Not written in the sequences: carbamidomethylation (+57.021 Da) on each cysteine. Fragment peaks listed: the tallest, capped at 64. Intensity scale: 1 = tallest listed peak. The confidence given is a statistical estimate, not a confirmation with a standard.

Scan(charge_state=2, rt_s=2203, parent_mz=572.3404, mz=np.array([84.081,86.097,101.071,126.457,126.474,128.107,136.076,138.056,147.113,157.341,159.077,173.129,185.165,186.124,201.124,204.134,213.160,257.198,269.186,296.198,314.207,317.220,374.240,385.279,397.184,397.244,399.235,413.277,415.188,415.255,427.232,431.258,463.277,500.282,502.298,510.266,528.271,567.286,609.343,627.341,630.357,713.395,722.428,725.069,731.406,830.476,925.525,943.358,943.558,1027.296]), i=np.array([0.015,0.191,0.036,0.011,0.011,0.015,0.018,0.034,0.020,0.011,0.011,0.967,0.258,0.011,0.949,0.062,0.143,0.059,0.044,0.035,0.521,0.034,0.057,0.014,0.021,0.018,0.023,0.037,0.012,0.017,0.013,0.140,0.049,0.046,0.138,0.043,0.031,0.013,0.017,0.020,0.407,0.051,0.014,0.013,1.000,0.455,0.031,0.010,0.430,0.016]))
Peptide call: TVLVTGAAGGLGK
ID confidence: secure, 99%
Molecular formula: C50H90N14O16
Calculated monoisotopic mass: 1142.6659 Da
Error: +0.3 ppm
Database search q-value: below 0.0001
Measured neutral mass: 1142.666 Da
Fragment ions:
731.406: y9
173.129: a2
201.124: b2
314.207: b3
830.476: y10
943.558: y11
630.357: y8
185.165: VL-CO internal
86.097: imm. L/I
213.160: VL internal
431.258: y5
502.298: y6
204.134: y2
374.240: y4
713.395: y9-H2O
463.277: y11-H2O^2
413.277: b4
296.198: b3-H2O
317.220: y3
147.113: y1
84.081: imm. K-NH3
385.279: a4
186.124: y2-H2O
159.077: TG internal

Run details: Origin (species): Sordaria macrospora. Sample details: strain: R19027 (wild type); genotype: wild type; genome: PRJNA391581; material: mycelium; time: 7 days; medium: BMM liquid medium; method: trypsin digestion, pH 8. Peptides were generated by digestion with trypsin.